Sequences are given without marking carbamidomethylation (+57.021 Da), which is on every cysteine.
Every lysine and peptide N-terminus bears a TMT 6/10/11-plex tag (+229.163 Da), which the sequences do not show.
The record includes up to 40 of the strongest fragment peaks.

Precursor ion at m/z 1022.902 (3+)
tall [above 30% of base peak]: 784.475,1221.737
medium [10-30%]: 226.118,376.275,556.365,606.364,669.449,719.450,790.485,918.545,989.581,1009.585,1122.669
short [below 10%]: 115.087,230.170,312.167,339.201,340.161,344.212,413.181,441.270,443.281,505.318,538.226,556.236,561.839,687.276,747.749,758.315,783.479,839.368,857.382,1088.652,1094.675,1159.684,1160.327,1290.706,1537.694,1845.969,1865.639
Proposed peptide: NVLLDPQLVPGGGASEMAVAQALTEK
Conf.: 0.99
Molecular formula: C129[13C]8H230N32[15N]2O42S | Precursor neutral mass: 3065.684 Da
Annotated peaks:
ion	m/z
internal-PQ	226.118
tag ion	230.170
internal-PQL	339.201
internal-PGGGA	340.161
b1	344.212
y1	376.275
internal-VLLD	441.270
b2	443.281
y2	505.318
b3	556.365
y3	606.364
b4	669.449
y4	719.450
b5	784.475
y5	790.485
y6	918.545
y7	989.581
b7	1009.585
y8	1088.652
a8	1094.675
b8	1122.669
y9	1159.684
b9	1221.737
y17	1845.969

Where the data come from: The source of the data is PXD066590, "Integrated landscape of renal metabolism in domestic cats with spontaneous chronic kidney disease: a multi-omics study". The origin of the sample is Felis catus. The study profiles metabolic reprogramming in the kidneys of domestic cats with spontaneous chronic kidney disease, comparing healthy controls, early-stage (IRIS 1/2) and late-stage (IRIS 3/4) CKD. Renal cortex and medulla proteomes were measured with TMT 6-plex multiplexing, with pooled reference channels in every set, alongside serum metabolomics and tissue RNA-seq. The sample: material: kidney medulla. Peptides were produced with trypsin as the protease. Acquisition was done on Orbitrap Fusion Lumos.